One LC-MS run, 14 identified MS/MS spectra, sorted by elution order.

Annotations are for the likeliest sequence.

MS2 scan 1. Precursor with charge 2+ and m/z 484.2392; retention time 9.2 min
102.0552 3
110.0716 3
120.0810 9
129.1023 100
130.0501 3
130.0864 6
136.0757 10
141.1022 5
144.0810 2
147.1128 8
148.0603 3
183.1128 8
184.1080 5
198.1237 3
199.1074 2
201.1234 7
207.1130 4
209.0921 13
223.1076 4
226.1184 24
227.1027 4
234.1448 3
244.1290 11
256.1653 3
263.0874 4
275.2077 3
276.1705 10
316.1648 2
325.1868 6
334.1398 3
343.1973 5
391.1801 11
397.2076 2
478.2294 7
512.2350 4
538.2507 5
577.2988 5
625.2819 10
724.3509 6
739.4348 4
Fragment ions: imm(E) (102.0552), imm(F) (120.0810), y1-18 (130.0501), y1 (148.0603), b2-18 (226.1184), b2-17 (227.1027), b2 (244.1290), y2 (263.0874), b3-18 (325.1868), b3 (343.1973), y3 (391.1801), int(SFKD) (478.2294), y4 (538.2507), b5 (577.2988), y5 (625.2819), y6 (724.3509)
Candidate sequences:
1) DKVSFKDE (very high, 99%)
Formula: C42H66N10O16 | Theoretical neutral mass: 966.4658 Da | Protein: Syntaxin-binding protein 3 (Stxbp3, Q60770)

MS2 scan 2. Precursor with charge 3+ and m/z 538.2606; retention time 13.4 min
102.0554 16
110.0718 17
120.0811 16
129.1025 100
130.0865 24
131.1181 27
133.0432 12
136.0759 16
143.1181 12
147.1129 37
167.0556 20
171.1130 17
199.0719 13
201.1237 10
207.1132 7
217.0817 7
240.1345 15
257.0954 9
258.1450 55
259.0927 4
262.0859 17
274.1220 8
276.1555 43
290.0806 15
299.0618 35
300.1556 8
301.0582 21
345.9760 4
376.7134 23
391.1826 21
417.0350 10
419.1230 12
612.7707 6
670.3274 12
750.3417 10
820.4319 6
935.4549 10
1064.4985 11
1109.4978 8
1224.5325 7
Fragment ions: imm(E) (102.0554), imm(F) (120.0811), y1-18 (129.1025), y1-17 (130.0865), imm(C(cam)) (133.0432), y1 (147.1129), y2-18 (258.1450), b2 (274.1220), y2 (276.1555), y3 (391.1826), int(C[Carbamidomethyl]EE) (419.1230), y11^2 (670.3274), y12^2 (750.3417)
Candidate sequences:
1) IC[Carbamidomethyl]EEAFTRSKDEK (high, 90%)
Formula: C67H109N19O25S | Theoretical neutral mass: 1611.7563 Da | Protein: 2-oxoglutarate dehydrogenase complex component E1 (Ogdh, Q60597)

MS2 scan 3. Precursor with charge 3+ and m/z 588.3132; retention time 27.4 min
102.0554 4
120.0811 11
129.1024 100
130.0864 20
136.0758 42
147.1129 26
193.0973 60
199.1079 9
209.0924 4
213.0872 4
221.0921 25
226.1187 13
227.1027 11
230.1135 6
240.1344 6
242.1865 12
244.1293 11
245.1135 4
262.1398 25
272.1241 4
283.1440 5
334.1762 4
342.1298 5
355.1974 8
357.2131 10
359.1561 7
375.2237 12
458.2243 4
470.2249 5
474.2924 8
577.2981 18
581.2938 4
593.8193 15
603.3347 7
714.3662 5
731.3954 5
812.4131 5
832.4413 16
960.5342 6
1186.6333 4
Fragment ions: imm(E) (102.0554), y1-18 (129.1024), y1-17 (130.0864), imm(Y) (136.0758), y1 (147.1129), a2 (193.0973), int(PE-28) (199.1079), int(PE-18) (209.0924), int(DP) (213.0872), b2 (221.0921), int(PE) (227.1027), int(TQ) (230.1135), int(LK) (242.1865), y2-18 (244.1293), y2-17 (245.1135), y2 (262.1398), b3 (334.1762), int(DPE) (342.1298), int(PEK) (355.1974), y3-18 (357.2131), int(TQE) (359.1561), y3 (375.2237), int(TQEV) (458.2243), int(KDPE) (470.2249), y4 (474.2924), b5 (577.2981), y10^2 (593.8193), y5 (603.3347), y6-17 (714.3662), y6 (731.3954), y7 (832.4413), y8 (960.5342), y10 (1186.6333)
Candidate sequences:
1) GYLKDPEKTQEVLDK (very high, 99%)
Formula: C78H127N19O27 | Theoretical neutral mass: 1761.9149 Da | Protein: Long-chain-fatty-acid--CoA ligase 5 (Acsl5, Q8JZR0)

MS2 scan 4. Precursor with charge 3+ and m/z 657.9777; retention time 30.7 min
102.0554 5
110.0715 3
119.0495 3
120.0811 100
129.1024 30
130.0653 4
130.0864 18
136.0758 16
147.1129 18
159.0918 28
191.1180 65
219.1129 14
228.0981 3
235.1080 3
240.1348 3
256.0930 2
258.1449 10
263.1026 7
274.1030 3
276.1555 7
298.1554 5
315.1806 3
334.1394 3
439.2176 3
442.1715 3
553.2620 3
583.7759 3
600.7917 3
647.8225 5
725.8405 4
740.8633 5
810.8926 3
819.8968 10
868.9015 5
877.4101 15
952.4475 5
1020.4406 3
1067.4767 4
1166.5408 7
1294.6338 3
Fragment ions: imm(E) (102.0554), imm(F) (120.0811), y1-18 (129.1024), y1-17 (130.0864), imm(Y) (136.0758), y1 (147.1129), imm(W) (159.0918), a2 (191.1180), b2 (219.1129), int(FD-28) (235.1080), int(DGT-18) (256.0930), y2-18 (258.1449), int(FD) (263.1026), int(DGT) (274.1030), y2 (276.1555), int(WK) (315.1806), b3 (334.1394), y3 (439.2176), y4 (553.2620), y9^2 (583.7759), y10^2 (647.8225), y11^2 (740.8633), y13-18^2 (810.8926), y13^2 (819.8968), y14-17^2 (868.9015), y14^2 (877.4101), y7 (952.4475), y8 (1067.4767), y9 (1166.5408), y10 (1294.6338)
Candidate sequences:
1) AFDGTWKVDRNENYEK (very high, 99%)
Formula: C87H126N24O29 | Theoretical neutral mass: 1970.9123 Da | Protein: Fatty acid-binding protein, intestinal (Fabp2, P55050)

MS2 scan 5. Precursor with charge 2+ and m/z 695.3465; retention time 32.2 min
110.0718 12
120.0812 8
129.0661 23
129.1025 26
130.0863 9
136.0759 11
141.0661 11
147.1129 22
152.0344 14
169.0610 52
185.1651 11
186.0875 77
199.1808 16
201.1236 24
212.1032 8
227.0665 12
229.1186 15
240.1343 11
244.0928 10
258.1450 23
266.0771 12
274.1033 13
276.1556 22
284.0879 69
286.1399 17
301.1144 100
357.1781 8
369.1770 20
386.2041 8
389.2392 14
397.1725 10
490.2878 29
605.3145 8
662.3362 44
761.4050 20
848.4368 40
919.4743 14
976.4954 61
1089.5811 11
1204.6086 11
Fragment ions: int(GA) (129.0661), y1-18 (129.1025), y1-17 (130.0863), y1 (147.1129), b2-17 (169.0610), b2 (186.0875), int(DL-28) (201.1236), int(DL) (229.1186), int(QD) (244.0928), y2-18 (258.1450), int(GDT) (274.1033), y2 (276.1556), b3-17 (284.0879), int(DLG) (286.1399), b3 (301.1144), int(QDL) (357.1781), y3 (389.2392), b4-17 (397.1725), y4 (490.2878), y5 (605.3145), y6 (662.3362), y7 (761.4050), y8 (848.4368), y9 (919.4743), y10 (976.4954), y11 (1089.5811), y12 (1204.6086)
Candidate sequences:
1) GQDLGASVGDTIEK (very high, 99%)
Formula: C57H96N16O24 | Theoretical neutral mass: 1388.6783 Da | Protein: Purine nucleoside phosphorylase (Pnp2, Q9D8C9)

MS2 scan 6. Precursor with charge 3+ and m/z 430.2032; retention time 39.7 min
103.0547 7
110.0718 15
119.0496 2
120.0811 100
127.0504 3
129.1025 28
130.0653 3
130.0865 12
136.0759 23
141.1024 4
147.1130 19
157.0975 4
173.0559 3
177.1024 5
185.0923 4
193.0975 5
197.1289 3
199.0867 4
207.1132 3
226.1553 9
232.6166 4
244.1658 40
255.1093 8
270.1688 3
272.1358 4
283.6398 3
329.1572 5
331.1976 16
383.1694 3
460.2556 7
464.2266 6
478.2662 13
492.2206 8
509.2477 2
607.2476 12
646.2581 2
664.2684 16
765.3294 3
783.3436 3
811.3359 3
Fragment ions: imm(F) (120.0811), y1-18 (129.1025), y1-17 (130.0865), imm(Y) (136.0759), y1 (147.1130), y3-18^2 (157.0975), int(DG) (173.0559), int(SP) (185.0923), y2-18 (226.1553), y2 (244.1658), b2-17 (255.1093), b2 (272.1358), b3 (329.1572), y3 (331.1976), y4-18 (460.2556), a4 (464.2266), y4 (478.2662), b4 (492.2206), b5 (607.2476), b6-18 (646.2581), b6 (664.2684), a7 (783.3436), b7 (811.3359)
Candidate sequences:
1) DRGYDGFFSPK (very high, 99%)
Formula: C59H81N15O18 | Theoretical neutral mass: 1287.5884 Da | Protein: CCR4-NOT transcription complex subunit 6-like (Cnot6l, Q8VEG6)

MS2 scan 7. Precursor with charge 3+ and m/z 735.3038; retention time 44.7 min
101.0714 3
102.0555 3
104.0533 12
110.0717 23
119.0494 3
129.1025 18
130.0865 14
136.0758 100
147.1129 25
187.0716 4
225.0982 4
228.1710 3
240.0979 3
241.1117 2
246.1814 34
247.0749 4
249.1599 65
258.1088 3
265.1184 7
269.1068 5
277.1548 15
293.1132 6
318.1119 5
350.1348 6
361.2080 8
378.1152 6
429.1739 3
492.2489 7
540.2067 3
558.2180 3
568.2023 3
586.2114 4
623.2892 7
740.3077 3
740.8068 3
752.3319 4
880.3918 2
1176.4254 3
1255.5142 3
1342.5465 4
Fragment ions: imm(Q) (101.0714), imm(E) (102.0555), imm(M) (104.0533), imm(H) (110.0717), y1-18 (129.1025), y1-17 (130.0865), imm(Y) (136.0758), y1 (147.1129), int(EG) (187.0716), int(HS) (225.0982), y2-18 (228.1710), int(QE-18) (240.0979), int(MH-28) (241.1117), y2 (246.1814), int(MD) (247.0749), a2 (249.1599), int(QE) (258.1088), int(YE-28) (265.1184), int(MH) (269.1068), b2 (277.1548), int(YE) (293.1132), int(EGM) (318.1119), int(YEG) (350.1348), y3 (361.2080), int(MMD) (378.1152), y4 (492.2489), y5 (623.2892), y12^2 (740.3077), y12^2 13C (740.8068), y6 (752.3319), y7 (880.3918), y10 (1255.5142), y11 (1342.5465)
Candidate sequences:
1) IYEGMMHSSC[Carbamidomethyl]QQEMMDVK (very high, 99%)
Formula: C89H142N24O31S5 | Theoretical neutral mass: 2202.8876 Da | Protein: Acyl-protein thioesterase 1 (Lypla1, P97823)

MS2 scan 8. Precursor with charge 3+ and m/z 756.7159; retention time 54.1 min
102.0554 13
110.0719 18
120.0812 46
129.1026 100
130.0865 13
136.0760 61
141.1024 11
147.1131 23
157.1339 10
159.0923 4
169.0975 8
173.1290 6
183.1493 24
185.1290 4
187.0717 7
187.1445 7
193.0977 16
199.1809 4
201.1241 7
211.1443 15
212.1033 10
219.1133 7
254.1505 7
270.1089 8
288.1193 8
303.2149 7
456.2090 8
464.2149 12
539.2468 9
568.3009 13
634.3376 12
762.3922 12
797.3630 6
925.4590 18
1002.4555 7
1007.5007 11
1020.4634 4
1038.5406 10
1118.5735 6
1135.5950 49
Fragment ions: imm(E) (102.0554), y1-18 (129.1026), y1-17 (130.0865), imm(Y) (136.0760), int(PA-28) (141.1024), y1 (147.1131), int(PA) (169.0975), int(IP-28) (183.1493), int(GE) (187.0717), a2 (193.0977), int(IP) (211.1443), int(TGE-18) (270.1089), int(TGE) (288.1193), y2 (303.2149), int(PATGE) (456.2090), b4 (464.2149), y9^2 (568.3009), y5 (634.3376), y6 (762.3922), y7 (925.4590), b10-18 (1002.4555), b10 (1020.4634), y8 (1038.5406), y9-17 (1118.5735), y9 (1135.5950)
Candidate sequences:
1) GYKDPATGETIPLYQAMERK (high, 90%)
Formula: C100H158N26O32S | Theoretical neutral mass: 2267.1256 Da | Protein: Epiplakin (Eppk1, Q8R0W0)

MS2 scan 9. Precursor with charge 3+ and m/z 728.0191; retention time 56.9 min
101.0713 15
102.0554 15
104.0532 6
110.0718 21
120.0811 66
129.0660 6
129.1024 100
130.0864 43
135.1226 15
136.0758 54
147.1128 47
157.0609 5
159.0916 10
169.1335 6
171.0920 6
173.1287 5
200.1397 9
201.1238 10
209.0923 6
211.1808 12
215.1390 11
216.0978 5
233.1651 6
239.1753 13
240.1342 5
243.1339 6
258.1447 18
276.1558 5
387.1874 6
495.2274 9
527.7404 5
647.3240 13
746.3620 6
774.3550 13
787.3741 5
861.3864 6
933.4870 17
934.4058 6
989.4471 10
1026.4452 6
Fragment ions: imm(Q) (101.0713), a1 (102.0554), imm(M) (104.0532), y1-18 (129.1024), y1-17 (130.0864), y1 (147.1128), y2-18 (258.1447), y2 (276.1558), y3-18 (387.1874), b8^2 (495.2274), y5 (647.3240), a6 (746.3620), b6 (774.3550), b7 (861.3864), y8 (933.4870), b8 (989.4471)
Candidate sequences:
1) EC[Carbamidomethyl]RQSLSQM[Oxidation]LSAKLEEEK (high, 90%)
Formula: C88H152N26O34S2 | Theoretical neutral mass: 2181.0406 Da | Protein: Coatomer subunit beta (Copb1, Q9JIF7)

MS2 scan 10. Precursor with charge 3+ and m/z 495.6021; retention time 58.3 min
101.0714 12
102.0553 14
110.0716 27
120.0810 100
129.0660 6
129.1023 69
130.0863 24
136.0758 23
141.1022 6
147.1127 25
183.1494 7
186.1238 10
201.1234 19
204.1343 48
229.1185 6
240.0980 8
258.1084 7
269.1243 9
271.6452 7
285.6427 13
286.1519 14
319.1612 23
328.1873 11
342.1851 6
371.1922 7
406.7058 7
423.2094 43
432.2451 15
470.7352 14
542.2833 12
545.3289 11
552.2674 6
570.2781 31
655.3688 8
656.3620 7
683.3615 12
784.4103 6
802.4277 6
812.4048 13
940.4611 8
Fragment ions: imm(Q) (101.0714), a1 (102.0553), imm(H) (110.0716), imm(F) (120.0810), y1-18 (129.1023), y1-17 (130.0863), y1 (147.1127), y2-18 (186.1238), int(LD-28) (201.1234), y2 (204.1343), int(LD) (229.1185), int(EQ-18) (240.0980), int(EQ) (258.1084), b2-17 (269.1243), b4^2 (285.6427), b2 (286.1519), y3 (319.1612), b5^2 (342.1851), int(LEQ) (371.1922), b6^2 (406.7058), b3 (423.2094), y4 (432.2451), b7^2 (470.7352), a4 (542.2833), y5 (545.3289), b4-18 (552.2674), b4 (570.2781), a5 (655.3688), y6-17 (656.3620), b5 (683.3615), a6 (784.4103), y7 (802.4277), b6 (812.4048), b7 (940.4611)
Candidate sequences:
1) ERHFLEQLLDGK (very high, 99%)
Formula: C66H105N19O20 | Theoretical neutral mass: 1483.7783 Da | Protein: B-TFIID TATA-box binding protein associated factor 1 (Btaf1, E9QAE3)

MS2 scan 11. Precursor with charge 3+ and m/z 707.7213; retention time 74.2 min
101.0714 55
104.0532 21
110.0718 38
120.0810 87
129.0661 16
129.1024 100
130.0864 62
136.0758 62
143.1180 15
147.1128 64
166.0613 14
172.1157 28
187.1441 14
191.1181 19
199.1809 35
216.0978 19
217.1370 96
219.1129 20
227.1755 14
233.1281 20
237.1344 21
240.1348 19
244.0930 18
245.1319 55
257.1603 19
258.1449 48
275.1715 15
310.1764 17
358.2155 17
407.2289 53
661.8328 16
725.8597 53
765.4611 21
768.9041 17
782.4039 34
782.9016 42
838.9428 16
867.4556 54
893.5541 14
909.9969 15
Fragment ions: imm(Q) (101.0714), imm(M) (104.0532), y1-18 (129.1024), y1-17 (130.0864), imm(Y) (136.0758), y1 (147.1128), y2-18 (257.1603), y2-17 (258.1449), y2 (275.1715), b11^2 (661.8328), b12^2 (725.8597), b13^2 (782.4039), b13^2 13C (782.9016), b14^2 (838.9428), b15^2 (867.4556)
Candidate sequences:
1) EARMRVESLSYQLLGLQK (high, 90%)
Formula: C92H157N27O28S | Theoretical neutral mass: 2120.1412 Da | Protein: Lamin-B2 (Lmnb2, P21619)

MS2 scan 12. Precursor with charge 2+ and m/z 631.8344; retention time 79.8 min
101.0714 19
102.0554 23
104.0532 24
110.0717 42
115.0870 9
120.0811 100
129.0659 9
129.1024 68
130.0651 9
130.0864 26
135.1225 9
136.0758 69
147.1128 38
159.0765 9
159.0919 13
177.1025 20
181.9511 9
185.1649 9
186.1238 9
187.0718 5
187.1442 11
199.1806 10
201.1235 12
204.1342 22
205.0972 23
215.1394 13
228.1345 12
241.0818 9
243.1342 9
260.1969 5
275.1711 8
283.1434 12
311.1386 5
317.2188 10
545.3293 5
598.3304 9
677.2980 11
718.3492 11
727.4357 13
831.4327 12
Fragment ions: imm(Q) (101.0714), imm(F) (120.0811), y1-18 (129.1024), y1-17 (130.0864), y1 (147.1128), imm(W) (159.0919), a2 (177.1025), y2-18 (186.1238), y2 (204.1342), b2 (205.0972), y3 (275.1711), y7 (718.3492), y8 (831.4327)
Candidate sequences:
1) GFVQIWDAAAGK (high, 90%)
Formula: C59H87N15O16 | Theoretical neutral mass: 1261.6455 Da | Protein: Fizzy-related protein homolog (Fzr1, Q9R1K5)

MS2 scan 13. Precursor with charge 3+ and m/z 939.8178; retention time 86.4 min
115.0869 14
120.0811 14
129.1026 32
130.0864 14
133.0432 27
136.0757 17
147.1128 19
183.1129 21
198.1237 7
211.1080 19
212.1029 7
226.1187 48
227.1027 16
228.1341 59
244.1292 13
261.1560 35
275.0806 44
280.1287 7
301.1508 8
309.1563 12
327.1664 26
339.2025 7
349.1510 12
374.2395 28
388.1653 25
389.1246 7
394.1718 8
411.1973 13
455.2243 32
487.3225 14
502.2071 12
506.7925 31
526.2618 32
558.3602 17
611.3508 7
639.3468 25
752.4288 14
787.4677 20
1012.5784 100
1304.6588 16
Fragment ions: imm(F) (120.0811), y1-18 (129.1026), y1-17 (130.0864), imm(C(cam)) (133.0432), y1 (147.1128), int(PQ-28) (198.1237), b2-17 (211.1080), int(NP) (212.1029), int(PQ) (226.1187), int(PE) (227.1027), b2 (228.1341), y2-17 (244.1292), y2 (261.1560), int(NC[Carbamidomethyl]) (275.0806), int(TQA) (301.1508), int(PQT-18) (309.1563), int(PQT) (327.1664), y3 (374.2395), b3 (388.1653), int(NC[Carbamidomethyl]N) (389.1246), int(PQTQ) (455.2243), y4 (487.3225), b4 (502.2071), y9^2 (506.7925), int(PQTQA) (526.2618), y5 (558.3602), int(PQTQAL) (639.3468), y7 (787.4677), y9 (1012.5784)
Candidate sequences:
1) LNC[Carbamidomethyl]NPELFRC[Carbamidomethyl]TLTSVPQTQALLNK (high, 90%)
Formula: C121H201N35O38S2 | Theoretical neutral mass: 2816.4313 Da | Protein: Protein transport protein Sec24A (Sec24a, Q3U2P1)

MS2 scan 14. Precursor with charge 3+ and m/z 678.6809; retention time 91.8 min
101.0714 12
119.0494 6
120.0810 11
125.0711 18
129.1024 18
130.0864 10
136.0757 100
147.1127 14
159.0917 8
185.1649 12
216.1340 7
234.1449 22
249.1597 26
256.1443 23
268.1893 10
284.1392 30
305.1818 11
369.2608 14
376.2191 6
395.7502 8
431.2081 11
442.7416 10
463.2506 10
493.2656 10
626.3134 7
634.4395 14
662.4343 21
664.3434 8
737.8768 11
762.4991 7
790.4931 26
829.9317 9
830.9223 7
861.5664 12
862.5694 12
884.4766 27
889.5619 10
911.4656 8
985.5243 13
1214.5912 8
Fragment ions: imm(F) (120.0810), y1-18 (129.1024), y1-17 (130.0864), imm(Y) (136.0757), y1 (147.1127), imm(W) (159.0917), a2 (249.1597), int(PW-28) (256.1443), int(PW) (284.1392), int(PWF) (431.2081), y7^2 (442.7416), y8^2 (493.2656), y11^2 (664.3434), y12^2 (737.8768), y13^2 (830.9223), y7 (884.4766), y8 (985.5243), y10 (1214.5912)
Candidate sequences:
1) YLPWFLNDTPNIRC[Carbamidomethyl]PK (high, 90%)
Formula: C95H140N24O24S | Theoretical neutral mass: 2033.0193 Da | Protein: NPC1-like intracellular cholesterol transporter 1 (Npc1l1, Q6T3U4)

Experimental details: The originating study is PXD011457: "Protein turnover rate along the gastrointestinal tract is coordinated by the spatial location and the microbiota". Organism: Mus musculus. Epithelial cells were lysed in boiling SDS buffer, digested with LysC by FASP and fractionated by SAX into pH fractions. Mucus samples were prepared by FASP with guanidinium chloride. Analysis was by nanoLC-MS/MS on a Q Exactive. Conditions of this sample: fraction: SAX fraction pH 3. Fragmentation | HCD.